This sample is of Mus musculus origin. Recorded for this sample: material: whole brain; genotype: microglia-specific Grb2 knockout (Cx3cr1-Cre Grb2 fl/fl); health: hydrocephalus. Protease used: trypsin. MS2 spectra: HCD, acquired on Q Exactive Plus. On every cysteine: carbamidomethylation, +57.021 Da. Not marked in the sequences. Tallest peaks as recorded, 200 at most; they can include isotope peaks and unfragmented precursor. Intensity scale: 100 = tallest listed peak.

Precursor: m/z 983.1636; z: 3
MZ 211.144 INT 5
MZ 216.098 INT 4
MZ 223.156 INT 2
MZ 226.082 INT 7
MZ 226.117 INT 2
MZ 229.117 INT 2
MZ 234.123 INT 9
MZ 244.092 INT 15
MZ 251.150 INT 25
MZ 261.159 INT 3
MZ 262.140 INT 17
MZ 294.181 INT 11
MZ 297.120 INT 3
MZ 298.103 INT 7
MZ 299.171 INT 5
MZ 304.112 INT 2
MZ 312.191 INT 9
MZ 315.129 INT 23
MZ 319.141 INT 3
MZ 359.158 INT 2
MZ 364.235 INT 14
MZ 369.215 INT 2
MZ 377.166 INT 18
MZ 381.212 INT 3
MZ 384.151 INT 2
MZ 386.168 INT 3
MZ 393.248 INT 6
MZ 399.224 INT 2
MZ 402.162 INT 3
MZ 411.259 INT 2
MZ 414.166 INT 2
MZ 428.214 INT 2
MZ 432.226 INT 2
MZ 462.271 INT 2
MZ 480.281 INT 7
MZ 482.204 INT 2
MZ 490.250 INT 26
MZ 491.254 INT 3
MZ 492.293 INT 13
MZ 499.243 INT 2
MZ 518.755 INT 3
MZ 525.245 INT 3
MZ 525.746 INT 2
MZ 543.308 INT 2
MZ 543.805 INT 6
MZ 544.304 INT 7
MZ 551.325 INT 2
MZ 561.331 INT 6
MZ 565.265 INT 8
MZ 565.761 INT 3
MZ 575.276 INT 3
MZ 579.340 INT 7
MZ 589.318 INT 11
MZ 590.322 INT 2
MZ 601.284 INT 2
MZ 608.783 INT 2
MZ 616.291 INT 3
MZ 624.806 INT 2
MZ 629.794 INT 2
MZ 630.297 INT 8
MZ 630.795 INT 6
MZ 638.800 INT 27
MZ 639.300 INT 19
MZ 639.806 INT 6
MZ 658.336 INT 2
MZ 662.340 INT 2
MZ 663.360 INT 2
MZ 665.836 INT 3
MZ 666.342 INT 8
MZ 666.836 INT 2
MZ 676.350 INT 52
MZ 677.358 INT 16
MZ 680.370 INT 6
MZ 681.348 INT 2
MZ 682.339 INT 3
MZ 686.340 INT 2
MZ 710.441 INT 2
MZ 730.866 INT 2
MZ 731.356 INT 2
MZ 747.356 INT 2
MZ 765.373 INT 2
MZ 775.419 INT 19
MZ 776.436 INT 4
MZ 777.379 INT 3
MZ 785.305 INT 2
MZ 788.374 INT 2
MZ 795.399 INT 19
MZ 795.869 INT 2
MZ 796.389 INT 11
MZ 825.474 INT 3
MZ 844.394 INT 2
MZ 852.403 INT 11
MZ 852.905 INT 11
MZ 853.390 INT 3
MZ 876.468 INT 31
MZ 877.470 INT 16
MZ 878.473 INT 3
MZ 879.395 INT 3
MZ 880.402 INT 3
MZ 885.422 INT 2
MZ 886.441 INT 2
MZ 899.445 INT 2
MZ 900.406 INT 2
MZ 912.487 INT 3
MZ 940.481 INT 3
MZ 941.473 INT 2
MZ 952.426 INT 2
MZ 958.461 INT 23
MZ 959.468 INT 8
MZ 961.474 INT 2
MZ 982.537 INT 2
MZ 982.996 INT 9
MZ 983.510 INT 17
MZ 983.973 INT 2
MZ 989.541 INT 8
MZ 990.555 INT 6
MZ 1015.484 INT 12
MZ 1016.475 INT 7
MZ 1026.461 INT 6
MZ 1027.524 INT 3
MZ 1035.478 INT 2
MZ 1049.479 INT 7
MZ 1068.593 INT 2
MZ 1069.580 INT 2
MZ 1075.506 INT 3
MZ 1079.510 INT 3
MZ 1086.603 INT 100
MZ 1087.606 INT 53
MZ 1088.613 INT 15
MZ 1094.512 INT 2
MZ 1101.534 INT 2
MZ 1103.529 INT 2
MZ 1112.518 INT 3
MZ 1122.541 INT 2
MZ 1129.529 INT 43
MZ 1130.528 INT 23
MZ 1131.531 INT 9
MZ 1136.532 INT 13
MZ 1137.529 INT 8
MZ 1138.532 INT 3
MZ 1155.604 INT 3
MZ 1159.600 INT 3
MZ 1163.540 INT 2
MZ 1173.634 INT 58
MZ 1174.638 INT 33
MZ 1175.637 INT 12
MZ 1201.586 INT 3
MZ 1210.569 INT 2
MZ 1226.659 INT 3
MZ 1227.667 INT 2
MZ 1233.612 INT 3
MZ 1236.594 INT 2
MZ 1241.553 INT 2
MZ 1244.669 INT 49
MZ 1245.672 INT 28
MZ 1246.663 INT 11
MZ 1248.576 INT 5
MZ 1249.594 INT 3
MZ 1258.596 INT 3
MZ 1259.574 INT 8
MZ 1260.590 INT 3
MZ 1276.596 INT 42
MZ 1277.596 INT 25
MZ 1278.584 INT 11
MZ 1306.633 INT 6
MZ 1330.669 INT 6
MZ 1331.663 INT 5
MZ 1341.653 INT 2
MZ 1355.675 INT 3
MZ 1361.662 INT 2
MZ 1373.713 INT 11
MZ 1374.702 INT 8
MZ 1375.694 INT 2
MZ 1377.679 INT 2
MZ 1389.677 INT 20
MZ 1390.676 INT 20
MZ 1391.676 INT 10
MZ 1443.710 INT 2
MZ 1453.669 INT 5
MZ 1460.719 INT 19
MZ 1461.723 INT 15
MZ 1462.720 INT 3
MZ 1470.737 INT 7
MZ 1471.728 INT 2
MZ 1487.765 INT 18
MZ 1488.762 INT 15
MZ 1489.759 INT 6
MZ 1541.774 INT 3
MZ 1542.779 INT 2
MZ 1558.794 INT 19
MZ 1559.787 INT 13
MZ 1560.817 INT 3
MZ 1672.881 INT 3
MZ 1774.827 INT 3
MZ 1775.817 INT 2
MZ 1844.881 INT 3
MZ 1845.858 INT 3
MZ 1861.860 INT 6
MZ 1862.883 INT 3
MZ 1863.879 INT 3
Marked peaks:
* 262.140 = y2+
* 377.166 = y3+
* 490.250 = y4+
* 589.318 = y5+
* 676.350 = y6+
* 775.419 = y7+
* 876.468 = y8+
* 989.541 = y9+
* 1086.603 = y10+
* 543.805 = y10++
* 1173.634 = y11+
* 1244.669 = y12+
* 1373.713 = y13+
* 1487.765 = y14+
* 1558.794 = y15+
* 251.150 = b2+
* 364.235 = b3+
* 492.293 = b4+
* 680.370 = b6+
* 795.399 = b7+
* 958.461 = b8+
* 1015.484 = b9+
* 1129.529 = b10+
* 565.265 = b10++
* 1276.596 = b11+
* 638.800 = b11++
* 1389.677 = b12+
* 1460.719 = b13+
* 730.866 = b13++
* 852.403 = b15++
* 1774.827 = b16+
* 1861.860 = b17+
* 359.158 = y3-H2O+
* 658.336 = y6-H2O+
* 1068.593 = y10-H2O+
* 1069.580 = y10-NH3+
* 1226.659 = y12-H2O+
* 1470.737 = y14-NH3+
* 1541.774 = y15-NH3+
* 499.243 = b9-H2O++
* 1259.574 = b11-NH3+
* 629.794 = b11-H2O++
* 686.340 = b12-H2O++
* 223.156 = a2+
* 1101.534 = a10+
* 211.144 = PL internal
* 216.098 = QS internal
* 226.082 = NE-H2O internal
* 229.117 = ID internal
* 244.092 = NE internal
* 261.159 = FL internal
* 294.181 = PLT-H2O internal
* 297.120 = ANE-H2O internal
* 299.171 = LAN internal
* 304.112 = STD internal
* 312.191 = PLT internal
* 315.129 = ANE internal
* 319.141 = GNF internal
* 369.215 = ASPL internal
* 386.168 = ANEA internal
* 399.224 = SPLT internal
* 402.162 = NEAS internal
* 411.259 = PLTV internal
* 428.214 = LANE internal
* 432.226 = GNFL internal
* 482.204 = YGNF internal
* 491.254 = y4+ isotope
* 544.304 = y10++ isotope
* 590.322 = y5+ isotope
* 639.300 = b11++ isotope
* 639.806 = b11++ 2nd isotope
* 677.358 = y6+ isotope
* 852.905 = b15++ isotope
* 877.470 = y8+ isotope
* 878.473 = y8+ 2nd isotope
* 959.468 = b8+ isotope
* 1087.606 = y10+ isotope
* 1088.613 = y10+ 2nd isotope
* 1130.528 = b10+ isotope
* 1131.531 = b10+ 2nd isotope
* 1174.638 = y11+ isotope
* 1175.637 = y11+ 2nd isotope
* 1227.667 = y12-H2O+ isotope
* 1245.672 = y12+ isotope
* 1277.596 = b11+ isotope
* 1390.676 = b12+ isotope
* 1391.676 = b12+ 2nd isotope
* 1461.723 = b13+ isotope
* 1462.720 = b13+ 2nd isotope
* 1471.728 = y14-NH3+ isotope
* 1488.762 = y14+ isotope
* 1489.759 = y14+ 2nd isotope
* 1542.779 = y15-NH3+ isotope
* 1559.787 = y15+ isotope
* 1775.817 = b16+ isotope
Candidate sequences:
  LHLQSTDYGNFLANEASPLTVSVIDDK (prob. 99%)
PTMs: none; Monoisotopic mass: 2946.4611 Da; Error: +2.7 ppm; Backbone bonds with an ion: 23 of 26; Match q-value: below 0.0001; Source protein: V-type proton ATPase subunit d 1 (Atp6v0d1, P51863); Protein positions: 47-73; Organism: Mus musculus; Precursor neutral mass: 2946.469 Da; Order not fixed by the main ion series: L1-H2, S5-T6, D26-K27